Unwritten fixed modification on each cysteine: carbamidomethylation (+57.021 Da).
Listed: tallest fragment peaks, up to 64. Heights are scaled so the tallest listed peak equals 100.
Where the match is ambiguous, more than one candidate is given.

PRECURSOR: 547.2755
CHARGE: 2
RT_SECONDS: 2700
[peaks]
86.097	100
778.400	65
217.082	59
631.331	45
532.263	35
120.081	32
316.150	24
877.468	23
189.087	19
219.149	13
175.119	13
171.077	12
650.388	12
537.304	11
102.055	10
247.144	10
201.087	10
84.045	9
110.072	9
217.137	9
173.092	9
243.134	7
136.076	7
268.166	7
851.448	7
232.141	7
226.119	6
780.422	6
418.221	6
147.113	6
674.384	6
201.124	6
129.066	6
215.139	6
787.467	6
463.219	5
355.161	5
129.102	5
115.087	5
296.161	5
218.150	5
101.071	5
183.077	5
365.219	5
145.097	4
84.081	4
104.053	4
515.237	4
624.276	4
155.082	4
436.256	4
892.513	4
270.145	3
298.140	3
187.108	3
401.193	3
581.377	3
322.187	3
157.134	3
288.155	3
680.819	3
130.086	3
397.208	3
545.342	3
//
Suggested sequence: TDVFVNWGR
Match probability: 99%
Runners-up: none in contention
Molecular formula: C50H72N14O14
Theoretical neutral mass: 1092.5352 Da
Precursor mass error: +1.1 ppm
Bonds covered: 7 of 8
Precursor neutral mass: 1092.536 Da
Peaks accounted for:
immonium F: 120.08
y1: 175.12
a2: 189.09
b2: 217.08
internal-VF-28: 219.15
y2: 232.14
internal-VF: 247.14
a3: 288.16
b3-18: 298.14
b3: 316.15
y3-17: 401.19
y3: 418.22
b4: 463.22
y4-17: 515.24
y4: 532.26
y5: 631.33
y6: 778.40
y7: 877.47
Likely also present: EAIELTAFAK, charge 2, m/z 546.80; its peaks: y1 147.11, b2 201.09, y2 218.15, y3 365.22, y4 436.26, y5 537.30, y6 650.39, y8 892.51

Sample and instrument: The biological source of the sample is Cupriavidus necator H16. Peptides were generated by digestion with trypsin. MS instrument: Q Exactive HF | fragmentation: HCD.